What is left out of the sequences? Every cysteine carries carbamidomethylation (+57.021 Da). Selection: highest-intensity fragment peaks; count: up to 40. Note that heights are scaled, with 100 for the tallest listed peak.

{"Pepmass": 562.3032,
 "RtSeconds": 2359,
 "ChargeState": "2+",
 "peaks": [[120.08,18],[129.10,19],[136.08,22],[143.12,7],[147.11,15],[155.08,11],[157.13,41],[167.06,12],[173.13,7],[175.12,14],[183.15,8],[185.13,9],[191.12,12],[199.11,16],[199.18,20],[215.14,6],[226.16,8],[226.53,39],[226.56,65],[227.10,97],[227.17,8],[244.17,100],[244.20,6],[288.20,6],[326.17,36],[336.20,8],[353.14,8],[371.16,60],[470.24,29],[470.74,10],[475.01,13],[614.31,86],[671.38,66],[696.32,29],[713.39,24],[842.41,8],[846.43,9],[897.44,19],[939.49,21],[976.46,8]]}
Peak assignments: {"147.11": "y1+", "244.17": "y2+", "614.31": "y6+", "713.39": "y7+", "842.41": "y8+", "939.49": "y9+", "470.24": "y9++", "185.13": "b2+", "129.10": "y1-H2O+", "226.16": "y2-H2O+", "157.13": "a2+", "326.17": "int PEV", "371.16": "int PGTD"}
First choice: ALPEVPGTDPK
Confidence: confident
Modifications: none; Intensity explained: 46%; From protein: arginine--tRNA ligase (FOMPIDRAFT_1119011, S8FVF7); Stretches of unproven order: A1-L2, P6-D9

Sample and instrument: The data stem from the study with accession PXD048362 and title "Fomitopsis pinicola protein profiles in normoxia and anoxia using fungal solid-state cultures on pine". Sample origin: Fomitopsis pinicola. Proteolysis was carried out with trypsin. Instrument for these spectra: Orbitrap Exploris 480.